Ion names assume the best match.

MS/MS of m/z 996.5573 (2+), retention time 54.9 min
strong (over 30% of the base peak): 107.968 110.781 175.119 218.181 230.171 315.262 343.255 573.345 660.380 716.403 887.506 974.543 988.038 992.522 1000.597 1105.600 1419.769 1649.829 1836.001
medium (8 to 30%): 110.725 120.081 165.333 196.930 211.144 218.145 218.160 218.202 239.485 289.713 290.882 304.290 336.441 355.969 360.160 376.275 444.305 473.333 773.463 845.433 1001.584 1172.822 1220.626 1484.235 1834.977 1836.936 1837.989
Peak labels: 175.119 y1, 716.403 y6, 992.522 y8, 1105.600 y9, 1419.769 y12, 1649.829 y14, 343.255 b1, 444.305 b2, 573.345 b3, 660.380 b4, 773.463 b5, 887.506 b6, 1000.597 b7, 315.262 a1, 988.038 p-17(2+), 120.081 Imm-F, 230.171 whole tag
Putative peptide: (tmt)-LTESLNIFETIVNNR (secure, 99%)
Modified residues: a TMT 6/10/11-plex tag on the N-terminus; Mass error: +5.5 ppm; Matched intensity: 53%; Cleavages seen: 9 of 14; Source protein: Guanine nucleotide-binding protein subunit alpha-13 (Gna13, Q6Q7Y5); Order taken from the database: F8-E9, T10-N14

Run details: The sample analysed here came from Rattus norvegicus. Experimental condition: material: adenohypophysis; multiplexed conditions: negative control and GnRH (gonadorelin) treated. Digested with trypsin. MS2 spectra: HCD, acquired on Q Exactive HF.